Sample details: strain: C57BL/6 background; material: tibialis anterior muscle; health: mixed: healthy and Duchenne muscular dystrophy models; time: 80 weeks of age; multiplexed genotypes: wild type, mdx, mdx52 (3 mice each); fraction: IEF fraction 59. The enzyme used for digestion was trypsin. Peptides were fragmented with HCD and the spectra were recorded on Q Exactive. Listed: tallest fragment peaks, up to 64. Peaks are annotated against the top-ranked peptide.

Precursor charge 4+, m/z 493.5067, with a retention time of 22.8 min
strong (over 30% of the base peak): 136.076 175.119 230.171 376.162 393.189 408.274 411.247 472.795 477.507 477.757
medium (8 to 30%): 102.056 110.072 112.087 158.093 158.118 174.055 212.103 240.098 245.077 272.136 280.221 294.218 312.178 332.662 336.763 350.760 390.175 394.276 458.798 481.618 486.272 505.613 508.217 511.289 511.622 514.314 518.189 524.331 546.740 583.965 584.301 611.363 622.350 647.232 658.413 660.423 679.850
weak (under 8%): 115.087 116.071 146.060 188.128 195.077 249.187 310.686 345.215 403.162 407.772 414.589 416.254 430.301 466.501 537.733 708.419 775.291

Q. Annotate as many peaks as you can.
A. [(175.119, "y1"), (393.189, "y2"), (508.217, "y3"), (332.662, "y4^2"), (390.175, "y5^2"), (294.218, "b1^2"), (350.760, "b2^2"), (408.274, "b3^2"), (472.795, "b4^2"), (158.093, "y1-17"), (376.162, "y2-17"), (477.507, "parent-64^4"), (102.056, "immonium E"), (112.087, "immonium R-17"), (230.171, "intact tag"), (477.757, "parent-64^4 13C")]

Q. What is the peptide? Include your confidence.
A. {"(+229.16)-K(+229.16)LDEM(+15.99)TDRDW(+31.99)R": "strong"}

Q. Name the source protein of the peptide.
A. Probable ATP-dependent RNA helicase DDX23 (Ddx23, D3Z0M9), residues 360 to 370.

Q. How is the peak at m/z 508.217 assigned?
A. Peak m/z 508.217 -> y3: the last 3 residues (DWR), charge 1+.

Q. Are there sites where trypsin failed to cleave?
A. After K1 and R8; 2 in total.

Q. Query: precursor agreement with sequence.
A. From the calculated m/z, 493.5056, an error of +2.2 ppm follows.